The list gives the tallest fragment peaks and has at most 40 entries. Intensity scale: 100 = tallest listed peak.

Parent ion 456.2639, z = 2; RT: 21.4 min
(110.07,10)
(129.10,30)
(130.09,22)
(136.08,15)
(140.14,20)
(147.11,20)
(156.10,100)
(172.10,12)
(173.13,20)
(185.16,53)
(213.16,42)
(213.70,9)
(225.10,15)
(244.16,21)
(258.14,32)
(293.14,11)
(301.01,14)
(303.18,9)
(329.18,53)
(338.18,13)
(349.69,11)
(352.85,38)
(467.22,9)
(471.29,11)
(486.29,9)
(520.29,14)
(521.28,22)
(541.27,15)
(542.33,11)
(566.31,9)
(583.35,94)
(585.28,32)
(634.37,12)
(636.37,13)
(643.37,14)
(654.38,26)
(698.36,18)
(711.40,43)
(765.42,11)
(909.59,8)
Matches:
1) K[Lactyl]GAPPLEK, 90%
Elemental formula: C41H70N10O13
Precursor mass error: +0.9 ppm
Intensity explained: 40%
Bonds covered: 6 of 7
Neutral mass: 910.513 Da
Residues whose order the peaks leave open: P5-L6
Peak annotations: 147.11 = y1, 486.29 = y4, 583.35 = y5, 654.38 = y6, 711.40 = y7, 258.14 = b2, 329.18 = b3, 636.37 = b6, 765.42 = b7, 129.10 = y1-H2O, 130.09 = y1-NH3, 173.13 = a1

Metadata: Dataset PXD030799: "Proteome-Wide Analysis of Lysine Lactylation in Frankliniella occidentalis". Source species: Frankliniella sp. BIOUG14947-G11. Recorded for this sample: material: whole insect; extract: anti-lactyllysine immunoaffinity enrichment. Digestion enzyme: trypsin. Instrument: Q Exactive HF (fragmentation by HCD).